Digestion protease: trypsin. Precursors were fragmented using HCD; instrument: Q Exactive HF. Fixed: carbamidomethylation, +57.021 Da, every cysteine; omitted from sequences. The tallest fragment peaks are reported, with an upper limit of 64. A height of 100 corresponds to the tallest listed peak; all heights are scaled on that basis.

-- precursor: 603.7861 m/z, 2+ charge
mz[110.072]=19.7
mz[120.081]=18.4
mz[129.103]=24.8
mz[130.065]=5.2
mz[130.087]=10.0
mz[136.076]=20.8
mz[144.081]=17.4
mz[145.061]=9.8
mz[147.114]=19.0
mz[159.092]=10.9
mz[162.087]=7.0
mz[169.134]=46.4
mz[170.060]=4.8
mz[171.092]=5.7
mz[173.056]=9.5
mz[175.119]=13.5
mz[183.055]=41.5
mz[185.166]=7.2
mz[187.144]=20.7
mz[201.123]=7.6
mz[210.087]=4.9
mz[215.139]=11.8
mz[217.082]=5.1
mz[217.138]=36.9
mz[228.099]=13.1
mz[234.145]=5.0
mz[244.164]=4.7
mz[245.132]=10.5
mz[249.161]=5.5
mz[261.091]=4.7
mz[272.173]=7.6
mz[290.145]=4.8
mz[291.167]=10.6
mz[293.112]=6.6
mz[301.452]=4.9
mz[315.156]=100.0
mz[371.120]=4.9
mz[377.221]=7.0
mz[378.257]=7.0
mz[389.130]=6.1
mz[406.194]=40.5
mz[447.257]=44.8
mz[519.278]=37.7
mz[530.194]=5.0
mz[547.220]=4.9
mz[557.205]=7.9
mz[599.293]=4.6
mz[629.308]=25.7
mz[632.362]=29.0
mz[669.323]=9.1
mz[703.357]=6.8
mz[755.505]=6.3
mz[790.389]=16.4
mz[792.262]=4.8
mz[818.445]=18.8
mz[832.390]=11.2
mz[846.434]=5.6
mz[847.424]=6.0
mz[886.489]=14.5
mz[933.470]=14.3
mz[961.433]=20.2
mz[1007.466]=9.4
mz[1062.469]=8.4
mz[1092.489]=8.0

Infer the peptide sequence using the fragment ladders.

A precursor at m/z 603.7861 with charge 2+ means a neutral mass of 1205.558 Da.

y series, C-terminal end first, starting from the mass of water plus a proton (19.018):
y1 147.114: +128.096 = K
y2 234.145: +87.031 = S
y3 291.167: +57.022 = G
y4 406.194: +115.027 = a gap consistent with D
y5 519.278: +113.084 = L/I
y6 632.362: +113.084 = L/I
y7 818.445: +186.083 = W
y8 933.470: +115.025 = D
Between the last y ion and the whole peptide (MH+): 273.09 = a mass that would fit C(+57.02) + L/I, or S + W

b series (read from the N-terminus; start 1.007, a proton):
b2 173.056: +172.049 = a mass that would fit D + G
b4 389.130: +216.074 = a mass that would fit D + T, or E + S

Across the two ladders, b 173.056 to the complement of y 933.470: 101.05 = T

Partial sequence: [gap 172.049]TDWLL[gap 115.027]GSK. L = Leu or Ile.

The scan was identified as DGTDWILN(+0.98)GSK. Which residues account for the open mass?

172.049 Da is DG, whose residues add up to 172.048.
115.027 Da is N(+0.98), whose residues add up to 115.027.
Peptide mass: 1205.556 Da (calculated).

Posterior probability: 99%
Peak identities: 147.11 y1 +K | 234.15 y2 +S | 291.17 y3 +G | 406.19 y4 +N(+0.98) | 519.28 y5 +L | 632.36 y6 +I | 818.45 y7 +W | 933.47 y8 +D | 173.06 b2 +DG | 389.13 b4 +TD | 129.10 y1-H2O | 130.09 y1-NH3 | 371.12 b4-H2O | 557.21 b5-H2O | 145.06 a2 | 159.09 imm(W)